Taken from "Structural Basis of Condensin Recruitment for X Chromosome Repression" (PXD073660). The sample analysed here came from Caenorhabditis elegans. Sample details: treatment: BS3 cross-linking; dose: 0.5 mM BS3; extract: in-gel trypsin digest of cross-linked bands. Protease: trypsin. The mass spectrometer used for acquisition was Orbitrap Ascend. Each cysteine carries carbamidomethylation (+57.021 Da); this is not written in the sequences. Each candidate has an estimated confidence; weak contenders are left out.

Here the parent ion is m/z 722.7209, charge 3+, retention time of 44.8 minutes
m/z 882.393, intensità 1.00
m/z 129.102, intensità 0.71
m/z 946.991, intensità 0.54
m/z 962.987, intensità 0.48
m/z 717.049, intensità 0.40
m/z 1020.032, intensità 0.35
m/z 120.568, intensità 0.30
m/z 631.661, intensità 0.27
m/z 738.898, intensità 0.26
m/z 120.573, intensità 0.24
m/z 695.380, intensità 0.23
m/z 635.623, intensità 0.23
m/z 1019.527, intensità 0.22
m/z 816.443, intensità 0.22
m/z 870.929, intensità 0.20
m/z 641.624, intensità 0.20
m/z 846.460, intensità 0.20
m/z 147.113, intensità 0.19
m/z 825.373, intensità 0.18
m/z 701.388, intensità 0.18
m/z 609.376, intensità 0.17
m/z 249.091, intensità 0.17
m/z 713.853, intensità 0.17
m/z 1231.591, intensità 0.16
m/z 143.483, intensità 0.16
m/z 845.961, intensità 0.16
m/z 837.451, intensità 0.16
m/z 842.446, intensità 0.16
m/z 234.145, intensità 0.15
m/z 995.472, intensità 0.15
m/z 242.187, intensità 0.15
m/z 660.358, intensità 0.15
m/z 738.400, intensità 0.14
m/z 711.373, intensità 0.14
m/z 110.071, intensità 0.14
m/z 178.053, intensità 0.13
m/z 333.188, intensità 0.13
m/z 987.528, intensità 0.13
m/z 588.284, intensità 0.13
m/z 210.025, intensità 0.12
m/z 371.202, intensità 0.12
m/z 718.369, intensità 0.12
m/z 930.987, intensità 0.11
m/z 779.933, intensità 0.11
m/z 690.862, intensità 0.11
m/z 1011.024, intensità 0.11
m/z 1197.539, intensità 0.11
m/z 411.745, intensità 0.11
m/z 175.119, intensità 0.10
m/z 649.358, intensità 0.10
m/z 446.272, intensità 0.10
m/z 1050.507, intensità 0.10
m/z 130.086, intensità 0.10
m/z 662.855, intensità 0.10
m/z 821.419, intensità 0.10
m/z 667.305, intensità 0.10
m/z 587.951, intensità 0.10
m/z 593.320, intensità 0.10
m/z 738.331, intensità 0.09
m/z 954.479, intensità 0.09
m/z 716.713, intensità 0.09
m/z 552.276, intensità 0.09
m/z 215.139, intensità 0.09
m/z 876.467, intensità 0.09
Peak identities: immonium H at 110.07; y1-H2O at 129.10; y1-NH3 at 130.09; y1 at 147.11; y2 at 234.15; b2 at 242.19; y3 at 371.20; b8 2+ at 411.75; b12 2+ at 662.86; y6 at 695.38; p-CH4SO 3+ at 701.39; p-H2O 3+ at 716.71; p-NH3 3+ at 717.05; y7 at 842.45; y15 2+ at 870.93; y17-CH4SO 2+ at 930.99; y17-NH3 2+ at 954.48; y17 2+ at 962.99; y18-CH4SO 2+ at 987.53; y18-NH3 2+ at 1011.02; y18 2+ at 1019.53; y18 2+ 13C at 1020.03; y10 at 1231.59
Suggested sequence: KLALTASHINQM[Oxidation]FPNIHSK - firm
Modified residues: oxidation on M12 | Calculated monoisotopic mass: 2165.1415 Da | Mass error: -0.3 ppm | Bonds covered: 10 of 18 | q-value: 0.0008 | Protein match: Condensin complex subunit dpy-26 (dpy-26, G5EGE9) | Location: 958-976 | Species: Caenorhabditis elegans | Observed mass: 2165.141 Da | Stretches of unproven order: A3-L4, T5-H8, N10-M12, P14-I16